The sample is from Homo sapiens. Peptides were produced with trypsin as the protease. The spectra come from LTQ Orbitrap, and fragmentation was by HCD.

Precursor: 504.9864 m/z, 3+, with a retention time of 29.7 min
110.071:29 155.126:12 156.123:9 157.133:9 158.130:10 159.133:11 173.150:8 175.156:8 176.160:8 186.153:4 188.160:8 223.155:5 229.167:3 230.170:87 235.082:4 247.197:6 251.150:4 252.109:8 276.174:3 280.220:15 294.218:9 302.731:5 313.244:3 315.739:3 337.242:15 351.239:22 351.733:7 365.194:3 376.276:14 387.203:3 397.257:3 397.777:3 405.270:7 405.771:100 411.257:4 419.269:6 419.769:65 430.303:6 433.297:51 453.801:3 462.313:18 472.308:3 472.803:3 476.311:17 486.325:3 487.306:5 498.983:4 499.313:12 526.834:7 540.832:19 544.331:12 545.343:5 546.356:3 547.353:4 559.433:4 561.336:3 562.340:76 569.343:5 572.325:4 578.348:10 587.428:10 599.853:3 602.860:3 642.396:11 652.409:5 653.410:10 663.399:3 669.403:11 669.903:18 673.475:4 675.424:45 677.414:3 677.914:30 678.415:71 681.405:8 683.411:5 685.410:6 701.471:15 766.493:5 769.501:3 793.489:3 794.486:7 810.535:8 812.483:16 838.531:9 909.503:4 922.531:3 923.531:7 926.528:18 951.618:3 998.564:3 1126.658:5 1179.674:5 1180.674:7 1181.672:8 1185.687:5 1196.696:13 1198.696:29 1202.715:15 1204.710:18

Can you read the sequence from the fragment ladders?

For the precursor at m/z 504.9864 in charge state 3+, the neutral mass is 1511.937 Da.

y series | from C-terminus | start H2O + H+ (19.018):
y1 376.276: +357.258 = K(+229.16)
y2 433.297: +57.021 = G
y3 562.340: +129.043 = E
y4 675.424: +113.084 = L/I
y5 812.483: +137.059 = H
y6 926.528: +114.045 = N
From the last y ion to the intact peptide (MH+): 586.42 = K(+229.16) with the terminal +229.16

We read the b series from the N-terminus, starting from a proton (1.007):
b1 587.428: +586.421 = K(+229.16) with the terminal +229.16
b2 701.471: +114.043 = N
b3 838.531: +137.060 = H
b4 951.618: +113.087 = L/I
Delta (MH+ - H2O - last b): 543.32 = residues left unassigned

Answer: the peptide is (tmt)-K(tmt)NHLEGK(tmt), with calculated mass 1511.939 Da. The ladders do not distinguish L from I.

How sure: 99%
Matched peaks: 230.170 -> intact tag; 562.340 -> y3; 419.769 -> b3++; 433.297 -> y2; 675.424 -> y4; 110.071 -> H immonium; 351.239 -> b2++; 540.832 -> b5++; 926.528 -> y6; 476.311 -> b4++; 812.483 -> y5; 701.471 -> b2; 376.276 -> y1; 499.313 -> parent-NH3+++; 544.331 -> y3-H2O; 587.428 -> b1; 838.531 -> b3; 294.218 -> b1++; 810.535 -> a3; 569.343 -> b6++; 559.433 -> a1; 909.503 -> y6-NH3; 498.983 -> parent-H2O+++; 673.475 -> a2; 411.257 -> b3-NH3++; 365.194 -> internal NHL; 951.618 -> b4